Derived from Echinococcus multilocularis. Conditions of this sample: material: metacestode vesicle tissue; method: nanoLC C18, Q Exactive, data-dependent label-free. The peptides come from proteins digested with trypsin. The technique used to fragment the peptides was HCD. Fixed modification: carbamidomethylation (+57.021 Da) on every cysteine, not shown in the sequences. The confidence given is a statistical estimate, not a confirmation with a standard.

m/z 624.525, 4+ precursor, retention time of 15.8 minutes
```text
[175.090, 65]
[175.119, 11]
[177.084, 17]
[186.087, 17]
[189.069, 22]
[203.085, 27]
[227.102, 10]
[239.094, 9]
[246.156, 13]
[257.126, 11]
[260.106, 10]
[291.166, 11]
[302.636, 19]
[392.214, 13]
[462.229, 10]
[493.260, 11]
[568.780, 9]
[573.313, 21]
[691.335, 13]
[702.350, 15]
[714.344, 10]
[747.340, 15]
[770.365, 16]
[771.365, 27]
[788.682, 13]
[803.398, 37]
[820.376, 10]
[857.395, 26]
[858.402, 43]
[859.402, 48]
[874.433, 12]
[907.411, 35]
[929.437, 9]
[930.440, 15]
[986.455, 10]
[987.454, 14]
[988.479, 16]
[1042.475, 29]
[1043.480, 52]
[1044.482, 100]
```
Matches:
- MPEEKEEEGANDTKSETQSEAR: strong
Monoisotopic mass: 2494.0766 Da; Intensity explained: 15%; Cleavages seen: 9 of 21; Protein: E3 ubiquitin-protein ligase (EmuJ_000946200, A0A068YAE3); Species: Echinococcus multilocularis; Neutral mass: 2494.071 Da
Interpreted peaks: 175.12 y1, 246.16 y2, 462.23 y4, 691.34 y6, 820.38 y7, 907.41 y8, 568.78 y10++, 747.34 y14++, 788.68 y21+++